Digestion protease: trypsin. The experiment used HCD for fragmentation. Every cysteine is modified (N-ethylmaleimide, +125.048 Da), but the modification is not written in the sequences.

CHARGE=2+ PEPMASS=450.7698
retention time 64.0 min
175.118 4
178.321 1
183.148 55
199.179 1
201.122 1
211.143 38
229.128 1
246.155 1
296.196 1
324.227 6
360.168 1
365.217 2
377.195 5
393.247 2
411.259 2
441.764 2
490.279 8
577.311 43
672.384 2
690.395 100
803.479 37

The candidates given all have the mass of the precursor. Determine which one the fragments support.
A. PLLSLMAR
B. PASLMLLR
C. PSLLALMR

Answer: A

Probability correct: 99%
Explained peaks:
mz,ion
175.118,y1
246.155,y2
377.195,y3
490.279,y4
577.311,y5
690.395,y6
803.479,y7
211.143,b2
324.227,b3
411.259,b4
229.128,y2-NH3
360.168,y3-NH3
672.384,y6-H2O
393.247,b4-H2O
183.148,a2
441.764,precursor-H2O 2+
201.122,internal LS